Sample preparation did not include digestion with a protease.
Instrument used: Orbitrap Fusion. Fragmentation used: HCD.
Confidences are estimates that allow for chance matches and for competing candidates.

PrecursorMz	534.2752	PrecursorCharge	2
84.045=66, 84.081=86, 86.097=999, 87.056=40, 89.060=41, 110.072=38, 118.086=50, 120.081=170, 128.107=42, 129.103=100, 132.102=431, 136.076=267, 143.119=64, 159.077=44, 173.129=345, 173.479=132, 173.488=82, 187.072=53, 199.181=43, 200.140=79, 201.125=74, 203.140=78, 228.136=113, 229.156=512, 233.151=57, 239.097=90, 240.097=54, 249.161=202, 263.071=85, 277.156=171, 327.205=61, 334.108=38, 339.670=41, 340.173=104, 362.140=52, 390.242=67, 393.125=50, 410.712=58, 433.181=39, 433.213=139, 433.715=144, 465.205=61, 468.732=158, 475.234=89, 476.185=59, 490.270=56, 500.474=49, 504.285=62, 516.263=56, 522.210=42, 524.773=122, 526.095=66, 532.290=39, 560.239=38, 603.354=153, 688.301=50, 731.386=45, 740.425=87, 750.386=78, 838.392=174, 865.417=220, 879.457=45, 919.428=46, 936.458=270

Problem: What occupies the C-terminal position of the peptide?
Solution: Leucine or isoleucine [L/I].

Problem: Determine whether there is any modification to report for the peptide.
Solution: Yes, the peptide carries oxidation on M6.

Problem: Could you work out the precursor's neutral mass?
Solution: With 1.00728 as the proton mass, (m/z − 1.00728) × 2 = 1066.536 Da.

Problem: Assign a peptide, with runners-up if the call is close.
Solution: YLINVM[Oxidation]DAL
Confidence in the match: confident

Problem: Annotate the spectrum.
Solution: 86.097 (L/I immonium); 87.056 (N immonium); 132.102 (y1); 136.076 (Y immonium); 159.077 (int. DA-28); 187.072 (int. DA); 200.140 (int. IN-28); 203.140 (y2); 228.136 (int. IN); 249.161 (a2); 263.071 (int. M[Oxidation]D); 277.156 (b2); 327.205 (int. INV); 334.108 (int. M[Oxidation]DA); 362.140 (int. VM[Oxidation]D); 390.242 (b3); 433.181 (int. VM[Oxidation]DA); 465.205 (y4); 476.185 (int. NVM[Oxidation]D); 504.285 (b4); 603.354 (b5); 750.386 (b6); 865.417 (b7); 919.428 (b8-17); 936.458 (b8)